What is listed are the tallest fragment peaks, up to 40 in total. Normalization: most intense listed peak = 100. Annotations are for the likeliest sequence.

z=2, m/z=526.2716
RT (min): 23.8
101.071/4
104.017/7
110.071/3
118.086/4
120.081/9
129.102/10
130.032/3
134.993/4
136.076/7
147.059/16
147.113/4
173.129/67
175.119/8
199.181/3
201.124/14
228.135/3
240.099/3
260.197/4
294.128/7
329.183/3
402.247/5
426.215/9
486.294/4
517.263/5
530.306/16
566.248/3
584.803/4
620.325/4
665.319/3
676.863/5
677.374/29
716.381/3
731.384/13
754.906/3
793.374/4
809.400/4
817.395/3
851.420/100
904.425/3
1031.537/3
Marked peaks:
y1	175.119
y3	402.247
y4	530.306
y5	677.374
y6	851.420
y6++	426.215
b2	201.124
a2	173.129
p-H2O++	517.263
NL internal	228.135
imm(Q)	101.071
imm(F)	120.081
Rank 1: TVC(pam)FQNLR
Match probability: 90%
Also possible: nothing close
Error: +0.6 ppm; Intensity explained: 66%; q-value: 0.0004; Source protein: Cytoplasmic FMR1-interacting protein 1 (CYFIP1, Q7L576); Taxon: Homo sapiens; Measured neutral mass: 1050.529 Da; Residues whose order the peaks leave open: T1-V2, N6-L7

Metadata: Species sampled: Homo sapiens. Sample details: strain: HEK-293T; material: cells; genotype: Flag empty vector; treatment: anti-Flag immunoprecipitation; time: 48 h after transfection; extract: Flag M2-agarose pull-down, SDS-PAGE. Protease for the digest: trypsin. Spectra from Orbitrap Fusion Lumos, fragmentation method HCD.